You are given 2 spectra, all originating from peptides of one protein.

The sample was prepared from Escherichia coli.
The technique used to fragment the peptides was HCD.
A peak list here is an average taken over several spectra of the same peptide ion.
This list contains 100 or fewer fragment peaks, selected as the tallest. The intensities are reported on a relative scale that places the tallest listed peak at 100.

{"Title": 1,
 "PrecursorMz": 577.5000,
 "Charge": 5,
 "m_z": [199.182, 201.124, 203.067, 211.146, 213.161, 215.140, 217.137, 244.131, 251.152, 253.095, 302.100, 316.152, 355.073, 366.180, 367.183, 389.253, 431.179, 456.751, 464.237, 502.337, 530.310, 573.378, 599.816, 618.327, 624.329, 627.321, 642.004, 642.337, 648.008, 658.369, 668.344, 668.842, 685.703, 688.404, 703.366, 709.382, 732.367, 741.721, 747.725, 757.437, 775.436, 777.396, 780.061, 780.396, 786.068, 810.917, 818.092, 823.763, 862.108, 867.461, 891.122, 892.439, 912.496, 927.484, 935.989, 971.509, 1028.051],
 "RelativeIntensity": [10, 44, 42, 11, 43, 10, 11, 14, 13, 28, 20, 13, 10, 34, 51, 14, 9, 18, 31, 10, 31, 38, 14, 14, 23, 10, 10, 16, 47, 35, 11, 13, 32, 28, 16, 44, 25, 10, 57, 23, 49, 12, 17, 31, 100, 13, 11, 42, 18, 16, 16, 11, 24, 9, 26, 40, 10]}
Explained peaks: 389.253 -> y3; 502.337 -> y4; 573.378 -> y5; 688.404 -> y6; 775.436 -> y7; 912.496 -> y8; 456.751 -> y8^2; 599.816 -> y11^2; 668.344 -> y12^2; 810.917 -> y14^2; 867.461 -> y15^2; 935.989 -> y16^2; 624.329 -> y16^3; 971.509 -> y17^2; 648.008 -> y17^3; 1028.051 -> y18^2; 685.703 -> y18^3; 709.382 -> y19^3; 747.725 -> y20^3; 786.068 -> y21^3; 823.763 -> y22^3; 862.108 -> y23^3; 891.122 -> y24^3; 213.161 -> b2; 927.484 -> y16-NH3^2; 203.067 -> int SD; 215.140 -> int LT; 251.152 -> int HI; 302.100 -> int DDA; 316.152 -> int SDL; 431.179 -> int SDLD; 668.842 -> y12^2 13C
Top candidate: IVSDLDDAIAHIREHGTQHSDAILTR (99%)

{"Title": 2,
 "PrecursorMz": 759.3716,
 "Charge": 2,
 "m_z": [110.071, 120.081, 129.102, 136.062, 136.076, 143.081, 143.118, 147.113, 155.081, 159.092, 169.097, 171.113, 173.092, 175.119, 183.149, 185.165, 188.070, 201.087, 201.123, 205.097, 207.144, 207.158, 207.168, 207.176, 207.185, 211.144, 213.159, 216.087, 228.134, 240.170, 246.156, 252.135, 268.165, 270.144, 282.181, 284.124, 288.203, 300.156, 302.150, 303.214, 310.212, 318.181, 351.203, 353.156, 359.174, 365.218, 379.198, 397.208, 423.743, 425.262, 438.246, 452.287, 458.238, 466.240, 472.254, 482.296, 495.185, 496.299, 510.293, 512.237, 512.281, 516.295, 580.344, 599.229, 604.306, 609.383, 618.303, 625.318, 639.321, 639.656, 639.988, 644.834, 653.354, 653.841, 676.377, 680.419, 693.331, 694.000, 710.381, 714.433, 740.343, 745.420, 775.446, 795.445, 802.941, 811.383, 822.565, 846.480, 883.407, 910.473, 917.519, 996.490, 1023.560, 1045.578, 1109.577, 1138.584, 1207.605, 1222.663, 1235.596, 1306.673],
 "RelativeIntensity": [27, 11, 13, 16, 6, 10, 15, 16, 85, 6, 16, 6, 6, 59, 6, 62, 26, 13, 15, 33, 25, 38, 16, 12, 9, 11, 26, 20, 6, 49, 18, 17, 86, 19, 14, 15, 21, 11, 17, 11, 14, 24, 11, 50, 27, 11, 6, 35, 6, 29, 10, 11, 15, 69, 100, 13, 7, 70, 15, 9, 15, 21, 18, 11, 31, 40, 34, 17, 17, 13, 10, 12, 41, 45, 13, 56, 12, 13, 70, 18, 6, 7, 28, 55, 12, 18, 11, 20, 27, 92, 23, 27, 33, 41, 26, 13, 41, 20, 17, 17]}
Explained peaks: 175.119 -> y1; 288.203 -> y2; 425.262 -> y3; 496.299 -> y4; 609.383 -> y5; 680.419 -> y6; 795.445 -> y7; 910.473 -> y8; 1023.560 -> y9; 512.281 -> y9^2; 1138.584 -> y10; 213.159 -> b2; 495.185 -> b4; 1207.605 -> y11-H3PO4; 604.306 -> y11-H3PO4^2; 1306.673 -> y12-H3PO4; 653.841 -> y12-H3PO4^2; 282.181 -> b3-H3PO4; 397.208 -> b4-H3PO4; 510.293 -> b5-H3PO4; 625.318 -> b6-H3PO4; 740.343 -> b7-H3PO4; 811.383 -> b8-H3PO4; 185.165 -> a2; 710.381 -> parent-H3PO4^2; 300.156 -> int DAI; 110.071 -> Imm-H
Top candidate: IVS[Phospho]DLDDAIAHIR (99%)

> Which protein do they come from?
Gamma-glutamyl phosphate reductase (proA, P07004).

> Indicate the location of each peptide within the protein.
IVSDLDDAIAHIR (322-334), IVSDLDDAIAHIREHGTQHSDAILTR (322-347).

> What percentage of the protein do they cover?
The covered part amounts to 26 of 417 residues (6%).